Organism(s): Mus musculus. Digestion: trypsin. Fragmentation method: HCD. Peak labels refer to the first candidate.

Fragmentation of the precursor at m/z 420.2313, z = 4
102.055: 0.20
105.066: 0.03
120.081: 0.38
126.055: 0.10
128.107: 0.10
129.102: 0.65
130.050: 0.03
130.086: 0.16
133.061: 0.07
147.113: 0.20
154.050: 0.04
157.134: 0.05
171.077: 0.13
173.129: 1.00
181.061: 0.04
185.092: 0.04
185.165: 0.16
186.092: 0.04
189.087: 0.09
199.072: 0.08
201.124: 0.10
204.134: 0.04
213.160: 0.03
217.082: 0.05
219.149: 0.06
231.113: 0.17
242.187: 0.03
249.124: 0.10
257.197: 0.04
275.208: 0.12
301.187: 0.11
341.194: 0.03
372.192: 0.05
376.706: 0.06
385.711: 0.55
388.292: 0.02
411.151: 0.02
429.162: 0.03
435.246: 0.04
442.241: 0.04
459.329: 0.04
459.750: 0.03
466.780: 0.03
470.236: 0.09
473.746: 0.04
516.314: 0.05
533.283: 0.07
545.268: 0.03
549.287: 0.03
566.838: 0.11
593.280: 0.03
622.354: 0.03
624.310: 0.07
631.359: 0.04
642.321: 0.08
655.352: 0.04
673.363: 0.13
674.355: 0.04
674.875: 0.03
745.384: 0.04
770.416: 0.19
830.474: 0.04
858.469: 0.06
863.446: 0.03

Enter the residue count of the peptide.
Peptide length = 15 residues.

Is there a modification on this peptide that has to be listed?
No, there is none to report.

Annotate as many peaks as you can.
147.113,y1+ +K
275.208,y2+ +K
388.292,y3+ +I
459.329,y4+ +A
466.780,y8++
516.314,y9++ +V
566.838,y10++ +T
631.359,y11++ +E
674.875,y12++ +S
201.124,b2+ +SI
129.102,y1-H2O+
130.086,y1-NH3+
257.197,y2-H2O+
622.354,y11-H2O++
173.129,a2+
102.055,immonium E

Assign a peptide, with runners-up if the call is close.
SIESETVRTSEAIKK [99%]

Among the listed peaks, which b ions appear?
b2.

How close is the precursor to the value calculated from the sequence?
The theoretical value, m/z 420.2309, yields a relative error of +1.0 ppm.